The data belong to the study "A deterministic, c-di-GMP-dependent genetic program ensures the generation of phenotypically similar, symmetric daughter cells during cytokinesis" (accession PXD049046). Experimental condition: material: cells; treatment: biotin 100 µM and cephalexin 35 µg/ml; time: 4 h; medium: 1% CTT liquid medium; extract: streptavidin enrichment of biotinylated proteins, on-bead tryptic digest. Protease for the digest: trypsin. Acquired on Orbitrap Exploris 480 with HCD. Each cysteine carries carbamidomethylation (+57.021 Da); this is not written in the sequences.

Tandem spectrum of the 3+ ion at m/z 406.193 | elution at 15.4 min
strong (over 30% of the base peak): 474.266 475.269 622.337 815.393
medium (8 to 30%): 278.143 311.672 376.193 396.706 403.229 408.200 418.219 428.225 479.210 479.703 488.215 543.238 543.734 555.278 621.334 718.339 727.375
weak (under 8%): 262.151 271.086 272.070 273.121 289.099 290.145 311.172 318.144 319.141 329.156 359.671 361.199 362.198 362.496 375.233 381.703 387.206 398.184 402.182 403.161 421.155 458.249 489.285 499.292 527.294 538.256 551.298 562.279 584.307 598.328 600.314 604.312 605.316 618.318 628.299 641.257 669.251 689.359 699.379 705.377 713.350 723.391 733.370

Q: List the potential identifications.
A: LQCPYHGWR [secure]

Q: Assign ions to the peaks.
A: 361.199: y2, 418.219: y3, 555.278: y4, 278.143: y4 2+, 718.339: y5, 359.671: y5 2+, 815.393: y6, 408.200: y6 2+, 488.215: y7 2+, 402.182: b3, 538.256: y4-NH3, 479.703: y7-NH3 2+, 543.734: y8-NH3 2+, 398.184: internal-PYH, 421.155: internal-CPY